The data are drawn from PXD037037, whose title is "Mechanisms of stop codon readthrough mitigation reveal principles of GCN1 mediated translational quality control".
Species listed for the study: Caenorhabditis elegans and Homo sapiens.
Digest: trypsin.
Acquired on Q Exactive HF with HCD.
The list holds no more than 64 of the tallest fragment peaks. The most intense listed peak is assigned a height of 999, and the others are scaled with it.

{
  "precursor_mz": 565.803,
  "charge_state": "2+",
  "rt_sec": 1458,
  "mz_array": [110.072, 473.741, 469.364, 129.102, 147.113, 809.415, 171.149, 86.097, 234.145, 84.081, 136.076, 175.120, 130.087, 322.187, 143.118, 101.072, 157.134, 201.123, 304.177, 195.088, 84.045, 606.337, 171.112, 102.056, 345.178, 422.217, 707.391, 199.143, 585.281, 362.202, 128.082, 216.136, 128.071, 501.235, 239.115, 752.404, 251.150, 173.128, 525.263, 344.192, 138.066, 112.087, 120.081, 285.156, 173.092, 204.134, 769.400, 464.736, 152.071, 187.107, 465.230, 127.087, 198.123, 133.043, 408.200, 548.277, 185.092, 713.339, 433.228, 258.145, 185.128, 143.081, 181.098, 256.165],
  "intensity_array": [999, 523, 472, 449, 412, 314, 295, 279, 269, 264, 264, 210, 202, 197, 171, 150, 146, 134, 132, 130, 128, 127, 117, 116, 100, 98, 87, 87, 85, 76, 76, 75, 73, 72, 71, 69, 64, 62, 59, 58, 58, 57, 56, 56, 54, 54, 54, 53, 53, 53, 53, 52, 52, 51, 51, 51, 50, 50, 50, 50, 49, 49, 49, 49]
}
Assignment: ALHGGGLYQSK
Estimated confidence: 99%
Formula: C50H79N15O15; Calculated mass: 1129.5880 Da; Intensity explained: 67%; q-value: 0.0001; Protein match: CCHC-type domain-containing protein (egc-2, Q18244); Species: Caenorhabditis elegans; Measured neutral mass: 1129.591 Da; Stretches of unproven order: A1-L2, G4-L7
Ions assigned: Q-NH3 immonium (84.05), K-NH3 immonium (84.08), L/I immonium (86.10), Q immonium (101.07), H immonium (110.07), y1-H2O (129.10), y1-NH3 (130.09), Y immonium (136.08), int GL-CO (143.12), y1 (147.11), a2 (157.13), int GL (171.11), b2 (185.13), int HG (195.09), y2-H2O (216.14), y2 (234.15), int LH (251.15), int GGGL (285.16), b3-H2O (304.18), b3 (322.19), y3-H2O (344.19), y3-NH3 (345.18), y3 (362.20), y9-H2O²⁺ (464.74), y9-NH3²⁺ (465.23), y9²⁺ (473.74), y4 (525.26), b7 (606.34), b8 (769.40), y8 (809.42)